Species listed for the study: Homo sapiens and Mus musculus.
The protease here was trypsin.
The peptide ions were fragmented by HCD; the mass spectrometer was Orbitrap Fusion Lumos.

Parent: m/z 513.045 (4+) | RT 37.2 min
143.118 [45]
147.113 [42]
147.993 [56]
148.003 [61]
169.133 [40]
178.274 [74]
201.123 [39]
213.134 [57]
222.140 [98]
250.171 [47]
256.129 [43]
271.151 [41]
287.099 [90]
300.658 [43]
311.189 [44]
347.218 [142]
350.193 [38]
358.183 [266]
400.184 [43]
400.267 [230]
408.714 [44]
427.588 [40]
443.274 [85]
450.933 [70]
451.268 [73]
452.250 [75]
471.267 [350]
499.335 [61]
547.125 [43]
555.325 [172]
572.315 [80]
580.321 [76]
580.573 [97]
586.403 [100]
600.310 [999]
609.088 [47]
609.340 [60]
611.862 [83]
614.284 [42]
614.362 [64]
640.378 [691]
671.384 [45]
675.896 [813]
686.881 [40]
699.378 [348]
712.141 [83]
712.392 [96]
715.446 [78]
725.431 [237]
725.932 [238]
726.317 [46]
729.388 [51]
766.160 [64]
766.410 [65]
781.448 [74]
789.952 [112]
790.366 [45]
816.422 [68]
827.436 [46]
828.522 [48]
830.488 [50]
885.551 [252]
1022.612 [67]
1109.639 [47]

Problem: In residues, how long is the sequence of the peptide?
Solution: Number of residues: 19.

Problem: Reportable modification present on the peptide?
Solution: Modifications to report: none.

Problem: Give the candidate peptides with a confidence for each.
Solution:
#1 RNSIEVAGLSHGLEGLRLK	0.99

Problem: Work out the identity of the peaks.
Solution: b5 600.310, y13++ 675.896, y12++ 640.378, b4 471.267, b6 699.378, b3 358.183, y8 885.551, y14++ isotope 725.932, y14++ 725.431, y10++ 555.325, y15++ 789.952, y5 586.403, a4 443.274, y11++ 611.862, a5 572.315, y6 715.446, y13+++ isotope 451.268, y13+++ 450.933, y9 1022.612, y7 828.522, y10 1109.639, b8 827.436, a6 671.384, b5++ 300.658, y1 147.113, b2 271.151, SI internal 201.123, b6++ 350.193

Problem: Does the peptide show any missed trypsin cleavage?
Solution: 2 left uncut: after R1 and R17.

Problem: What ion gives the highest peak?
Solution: m/z 600.310 corresponds to b5, i.e. the first 5 residues (RNSIE), charge 1+.

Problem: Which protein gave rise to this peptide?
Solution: Tyrosine-protein phosphatase non-receptor type 21 (PTPN21, Q16825, Homo sapiens), residues 635 to 653.

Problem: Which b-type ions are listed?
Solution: b2, b3, b4, b5, b6 and b8.